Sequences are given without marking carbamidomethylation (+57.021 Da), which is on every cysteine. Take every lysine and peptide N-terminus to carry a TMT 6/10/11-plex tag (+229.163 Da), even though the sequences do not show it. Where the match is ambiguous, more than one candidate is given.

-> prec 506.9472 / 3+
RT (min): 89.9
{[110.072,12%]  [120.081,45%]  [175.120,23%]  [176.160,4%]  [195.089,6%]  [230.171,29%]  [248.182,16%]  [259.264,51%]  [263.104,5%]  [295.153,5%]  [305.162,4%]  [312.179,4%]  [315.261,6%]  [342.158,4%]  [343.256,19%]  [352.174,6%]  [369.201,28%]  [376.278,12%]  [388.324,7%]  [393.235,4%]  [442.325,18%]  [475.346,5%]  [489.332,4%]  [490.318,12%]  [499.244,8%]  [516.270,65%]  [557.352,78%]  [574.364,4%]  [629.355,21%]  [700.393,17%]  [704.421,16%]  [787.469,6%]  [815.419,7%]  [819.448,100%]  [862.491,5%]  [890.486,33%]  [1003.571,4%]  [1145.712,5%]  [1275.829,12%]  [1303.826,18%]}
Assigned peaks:
m/z 819.448: b5
m/z 557.352: b3
m/z 516.270: y4
m/z 120.081: Imm-F
m/z 890.486: b6
m/z 230.171: tag ion
m/z 369.201: y3
m/z 175.120: y1
m/z 629.355: y5
m/z 343.256: b1
m/z 442.325: b2
m/z 700.393: y6
m/z 704.421: b4
m/z 110.072: Imm-H
m/z 499.244: y4-NH3
m/z 815.419: y7
m/z 352.174: y3-NH3
m/z 315.261: a1
m/z 195.089: int. GH
m/z 862.491: a6
m/z 295.153: y2-NH3
m/z 263.104: int. DF
m/z 1003.571: b7
m/z 312.179: y2
m/z 342.158: int. FGH
Candidate: LVDFDALFGHR, probability 99%
Theoretical neutral mass: 1517.8194 Da
Precursor error: +0.3 ppm
Measured neutral mass: 1517.820 Da
Order taken from the database: none

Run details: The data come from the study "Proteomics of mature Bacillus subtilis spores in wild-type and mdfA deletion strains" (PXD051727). Derived from Bacillus subtilis PY79. Sample details: strain: PY79; material: mature spores; extract: high pH reversed-phase peptide fraction; fraction: 7. The protein sample was treated with trypsin for digestion. Instrument = Orbitrap Fusion.